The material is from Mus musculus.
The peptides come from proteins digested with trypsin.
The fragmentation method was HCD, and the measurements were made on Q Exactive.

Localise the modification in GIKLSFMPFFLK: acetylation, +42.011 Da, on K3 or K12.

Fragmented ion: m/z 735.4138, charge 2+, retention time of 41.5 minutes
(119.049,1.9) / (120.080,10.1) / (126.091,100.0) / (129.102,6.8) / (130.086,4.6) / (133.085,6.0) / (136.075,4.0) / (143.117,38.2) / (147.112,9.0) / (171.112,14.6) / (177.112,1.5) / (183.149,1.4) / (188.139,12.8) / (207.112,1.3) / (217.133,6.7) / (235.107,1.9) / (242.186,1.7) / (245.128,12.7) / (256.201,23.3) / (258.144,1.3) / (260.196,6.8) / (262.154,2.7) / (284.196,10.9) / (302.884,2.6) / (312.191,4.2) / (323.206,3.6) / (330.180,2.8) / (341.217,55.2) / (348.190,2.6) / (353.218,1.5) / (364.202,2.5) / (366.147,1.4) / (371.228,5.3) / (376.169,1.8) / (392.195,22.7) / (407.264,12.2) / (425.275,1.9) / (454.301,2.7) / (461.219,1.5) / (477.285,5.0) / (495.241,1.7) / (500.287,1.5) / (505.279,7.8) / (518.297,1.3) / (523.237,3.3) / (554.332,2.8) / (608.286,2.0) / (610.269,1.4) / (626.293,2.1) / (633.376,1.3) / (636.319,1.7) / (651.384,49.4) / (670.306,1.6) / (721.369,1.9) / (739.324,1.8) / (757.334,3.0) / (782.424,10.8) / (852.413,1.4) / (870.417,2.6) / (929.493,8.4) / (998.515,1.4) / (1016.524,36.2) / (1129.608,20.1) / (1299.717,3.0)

The fragment evidence, b(3) at 341.217, y(5) at 651.384 and y(8) at 1016.524, agrees with K3 but not with K12. The site is K3, and the peptide is written GIK[Acetyl]LSFMPFFLK.

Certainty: very strong, 99%
Identified fragments: y(1) at 147.112, y(2) at 260.196, y(3) at 407.264, y(4) at 554.332, y(5) at 651.384, y(6) at 782.424, y(7) at 929.493, y(8) at 1016.524, y(9) at 1129.608, y(10) at 1299.717, b(2) at 171.112, b(3) at 341.217, b(4) at 454.301, y(1)-H2O at 129.102, y(1)-NH3 at 130.086, y(2)-H2O at 242.186, y(8)-H2O at 998.515, b(3)-H2O at 323.206, a(2) at 143.117, int. SF-CO at 207.112, int. PF-CO at 217.133, int. SF at 235.107, int. PF at 245.128, int. IK[Acetyl]-CO at 256.201, int. IK[Acetyl] at 284.196, int. LSF-H2O at 330.180, int. LSF at 348.190, int. K[Acetyl]LS-H2O at 353.218, int. SFM at 366.147, int. K[Acetyl]LS at 371.228, int. FMP at 376.169, int. PFF at 392.195, int. PFFL at 505.279, int. K[Acetyl]LSF at 518.297, int. FMPF at 523.237, imm F at 120.080, imm K(ac)-NH3 at 126.091